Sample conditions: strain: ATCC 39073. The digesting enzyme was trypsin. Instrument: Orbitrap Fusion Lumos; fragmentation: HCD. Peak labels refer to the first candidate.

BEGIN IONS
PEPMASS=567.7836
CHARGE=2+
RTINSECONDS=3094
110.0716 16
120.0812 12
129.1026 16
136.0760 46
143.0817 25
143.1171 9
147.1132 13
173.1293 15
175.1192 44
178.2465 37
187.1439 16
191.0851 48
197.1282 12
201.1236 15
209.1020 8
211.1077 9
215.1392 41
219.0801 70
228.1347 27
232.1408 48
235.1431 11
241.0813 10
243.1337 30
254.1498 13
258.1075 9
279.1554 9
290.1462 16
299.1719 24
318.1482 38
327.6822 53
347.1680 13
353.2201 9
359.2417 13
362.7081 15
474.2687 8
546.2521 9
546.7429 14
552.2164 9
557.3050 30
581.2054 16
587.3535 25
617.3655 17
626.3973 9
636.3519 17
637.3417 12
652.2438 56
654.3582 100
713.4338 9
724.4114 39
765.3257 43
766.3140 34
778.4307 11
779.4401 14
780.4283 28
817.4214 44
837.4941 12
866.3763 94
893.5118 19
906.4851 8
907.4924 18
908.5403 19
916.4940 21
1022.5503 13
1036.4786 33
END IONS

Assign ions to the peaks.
{"175.12": "y1 +R", "232.14": "y2 +G", "347.17": "y3 +D", "557.31": "y5 +PL", "279.16": "y5^2", "654.36": "y6 +P", "327.68": "y6^2", "817.42": "y7 +Y", "916.49": "y8 +V", "219.08": "b2 +SM", "318.15": "b3 +V", "636.35": "y6-H2O", "191.09": "a2", "136.08": "imm Y"}

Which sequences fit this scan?
SMVYPPLDGR (prob. 99%)

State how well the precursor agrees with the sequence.
The deviation from the calculated m/z of 567.7842 is -1.1 ppm.

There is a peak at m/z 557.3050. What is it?
The m/z 557.3050 peak is y5, meaning the last 5 residues (PLDGR), charge 1+.